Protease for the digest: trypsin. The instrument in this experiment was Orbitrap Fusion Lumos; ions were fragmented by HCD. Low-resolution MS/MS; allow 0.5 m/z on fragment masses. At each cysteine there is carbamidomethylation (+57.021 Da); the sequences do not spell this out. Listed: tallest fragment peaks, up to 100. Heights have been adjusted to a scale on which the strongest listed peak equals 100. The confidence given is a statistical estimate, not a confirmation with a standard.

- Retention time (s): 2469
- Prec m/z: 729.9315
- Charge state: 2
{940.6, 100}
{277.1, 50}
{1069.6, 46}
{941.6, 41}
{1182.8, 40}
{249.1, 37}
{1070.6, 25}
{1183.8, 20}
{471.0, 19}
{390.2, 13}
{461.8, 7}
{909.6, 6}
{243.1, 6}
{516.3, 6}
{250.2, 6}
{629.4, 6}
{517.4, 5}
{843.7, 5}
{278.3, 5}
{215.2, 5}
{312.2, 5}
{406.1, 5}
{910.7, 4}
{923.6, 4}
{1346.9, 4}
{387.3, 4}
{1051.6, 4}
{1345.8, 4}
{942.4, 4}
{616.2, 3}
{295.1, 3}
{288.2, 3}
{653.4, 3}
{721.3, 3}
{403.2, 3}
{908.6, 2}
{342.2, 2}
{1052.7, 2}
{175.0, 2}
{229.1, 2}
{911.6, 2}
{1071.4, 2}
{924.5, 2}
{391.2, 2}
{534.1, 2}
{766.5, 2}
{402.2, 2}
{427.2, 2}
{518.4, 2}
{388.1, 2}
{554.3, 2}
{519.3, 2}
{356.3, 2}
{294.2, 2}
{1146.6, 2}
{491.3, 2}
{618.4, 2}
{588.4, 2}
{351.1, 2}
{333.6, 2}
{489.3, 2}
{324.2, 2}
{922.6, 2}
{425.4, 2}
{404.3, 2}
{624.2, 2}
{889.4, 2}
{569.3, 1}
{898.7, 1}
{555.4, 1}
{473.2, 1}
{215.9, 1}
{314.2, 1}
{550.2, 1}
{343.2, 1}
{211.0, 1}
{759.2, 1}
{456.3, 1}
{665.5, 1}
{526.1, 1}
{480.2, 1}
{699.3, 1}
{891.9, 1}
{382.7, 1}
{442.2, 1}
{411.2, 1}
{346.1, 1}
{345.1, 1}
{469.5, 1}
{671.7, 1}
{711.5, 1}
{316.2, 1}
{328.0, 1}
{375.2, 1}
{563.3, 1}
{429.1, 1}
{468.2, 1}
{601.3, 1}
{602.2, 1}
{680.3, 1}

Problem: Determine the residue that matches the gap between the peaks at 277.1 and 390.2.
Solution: The interval measures 113.1 and matches leucine or isoleucine (L/I), residue mass 113.1.

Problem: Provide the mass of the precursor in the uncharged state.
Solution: Evaluating 2 × (m/z − 1.00728) gives 1457.848 Da.

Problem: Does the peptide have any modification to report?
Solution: Nope.

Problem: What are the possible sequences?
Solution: IYIEPLTLEVIR [0.99]

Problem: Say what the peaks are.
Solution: 175.0 y1, 288.2 y2, 387.3 y3, 516.3 y4, 629.4 y5, 940.6 y8, 471.0 y8^2+, 1069.6 y9, 1182.8 y10, 1345.8 y11, 277.1 b2, 390.2 b3, 616.2 b5, 923.6 y8-NH3, 461.8 y8-H2O^2+, 1051.6 y9-H2O, 249.1 a2, 391.2 b3 13C, 924.5 y8-NH3 13C, 941.6 y8 13C, 1052.7 y9-H2O 13C, 1070.6 y9 13C, 1183.8 y10 13C

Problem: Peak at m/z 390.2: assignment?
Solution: m/z 390.2 is identified as b3, representing the first 3 residues (IYI), charge 1+.

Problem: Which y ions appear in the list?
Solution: y1, y2, y3, y4, y5, y8, y9, y10 and y11.

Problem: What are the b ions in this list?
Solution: b2, b3 and b5.

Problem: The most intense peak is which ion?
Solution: It is y8 at m/z 940.6: the last 8 residues (PLTLEVIR), charge 1+.